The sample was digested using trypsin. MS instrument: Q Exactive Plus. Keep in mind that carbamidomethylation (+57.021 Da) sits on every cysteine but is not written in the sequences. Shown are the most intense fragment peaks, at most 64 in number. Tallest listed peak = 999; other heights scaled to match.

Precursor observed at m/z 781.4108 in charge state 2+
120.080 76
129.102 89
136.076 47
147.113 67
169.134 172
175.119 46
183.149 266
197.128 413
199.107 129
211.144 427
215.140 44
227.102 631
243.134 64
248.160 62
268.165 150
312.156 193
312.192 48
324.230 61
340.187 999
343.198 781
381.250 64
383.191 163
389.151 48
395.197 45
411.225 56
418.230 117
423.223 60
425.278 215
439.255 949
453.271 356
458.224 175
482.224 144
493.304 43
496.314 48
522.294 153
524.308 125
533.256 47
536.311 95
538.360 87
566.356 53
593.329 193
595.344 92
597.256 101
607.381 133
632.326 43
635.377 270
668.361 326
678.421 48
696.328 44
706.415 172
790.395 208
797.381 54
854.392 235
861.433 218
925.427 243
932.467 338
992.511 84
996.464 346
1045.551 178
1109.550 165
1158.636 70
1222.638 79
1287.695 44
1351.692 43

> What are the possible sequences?
IPELLAAGTVDSM[+15.9949]TK
Certainty: 99%
Alternatives: -

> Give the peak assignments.
147.113: y1 +K
248.160: y2 +T
395.197: y3 +M[+15.9949]
482.224: y4 +S
597.256: y5 +D
696.328: y6 +V
797.381: y7 +T
854.392: y8 +G
925.427: y9 +A
996.464: y10 +A
1109.550: y11 +L
1222.638: y12 +L
1351.692: y13 +E
211.144: b2 +IP
340.187: b3 +E
453.271: b4 +L
566.356: b5 +L
129.102: y1-H2O
418.230: y4-CH4SO
533.256: y5-CH4SO
632.326: y6-CH4SO
790.395: y8-CH4SO
861.433: y9-CH4SO
932.467: y10-CH4SO
1045.551: y11-CH4SO
1158.636: y12-CH4SO
183.149: a2
312.192: a3
425.278: a4
538.360: a5
524.308: PELLA internal
595.344: PELLAA internal

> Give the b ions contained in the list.
b2, b3, b4 and b5.

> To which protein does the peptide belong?
Serpin domain-containing protein (A0A8C0T3N9), residues 208 to 222; number of other genes with the same peptide: 4.

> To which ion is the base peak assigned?
m/z 340.187 corresponds to b3, i.e. the first 3 residues (IPE), charge 1+.